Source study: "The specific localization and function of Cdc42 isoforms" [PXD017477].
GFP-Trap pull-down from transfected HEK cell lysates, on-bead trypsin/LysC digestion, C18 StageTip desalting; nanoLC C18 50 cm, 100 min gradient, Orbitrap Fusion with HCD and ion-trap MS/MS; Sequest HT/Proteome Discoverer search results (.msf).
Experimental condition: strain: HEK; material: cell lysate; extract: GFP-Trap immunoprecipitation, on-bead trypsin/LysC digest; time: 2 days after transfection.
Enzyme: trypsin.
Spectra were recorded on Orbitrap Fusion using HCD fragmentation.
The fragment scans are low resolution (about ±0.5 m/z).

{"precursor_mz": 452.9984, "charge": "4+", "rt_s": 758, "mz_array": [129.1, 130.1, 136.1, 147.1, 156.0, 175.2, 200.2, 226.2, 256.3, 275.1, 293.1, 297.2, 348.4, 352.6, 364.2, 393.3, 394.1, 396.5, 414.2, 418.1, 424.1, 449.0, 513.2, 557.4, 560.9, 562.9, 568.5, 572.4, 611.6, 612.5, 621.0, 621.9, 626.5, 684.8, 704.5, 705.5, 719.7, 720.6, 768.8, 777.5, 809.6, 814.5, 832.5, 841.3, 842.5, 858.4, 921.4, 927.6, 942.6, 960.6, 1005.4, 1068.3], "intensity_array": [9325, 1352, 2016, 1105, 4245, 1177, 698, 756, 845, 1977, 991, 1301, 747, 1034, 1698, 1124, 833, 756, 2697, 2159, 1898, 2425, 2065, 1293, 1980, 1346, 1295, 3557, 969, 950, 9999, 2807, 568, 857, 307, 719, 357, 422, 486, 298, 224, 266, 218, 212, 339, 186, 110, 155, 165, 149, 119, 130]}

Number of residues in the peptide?
Its length is 17 residues.

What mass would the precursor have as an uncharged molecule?
1807.964 Da; that is (m/z − 1.00728) times 4.

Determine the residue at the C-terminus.
Lysine [K].

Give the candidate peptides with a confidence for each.
1. KGSPAKPSEGRENARPK: 99%

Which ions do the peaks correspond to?
147.1 -> y1 | 293.1 -> y5++ | 927.6 -> y8 | 572.4 -> y10++ | 621.0 -> y11++ | 414.2 -> y11+++ | 684.8 -> y12++ | 720.6 -> y13++ | 768.8 -> y14++ | 513.2 -> y14+++ | 841.3 -> y16++ | 705.5 -> b14++ | 129.1 -> y1-H2O | 226.2 -> y2-H2O | 256.3 -> b3-NH3 | 424.1 -> b5-NH3

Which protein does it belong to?
Isoform 2 of NADH dehydrogenase [ubiquinone] flavoprotein 3, mitochondrial (NDUFV3, P56181-2), residues 230 to 246.

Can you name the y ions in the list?
y1, y5, y8, y10, y11, y12, y13, y14 and y16.

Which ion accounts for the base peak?
m/z 621.0 corresponds to y11++, i.e. the last 11 residues (PSEGRENARPK), charge 2+.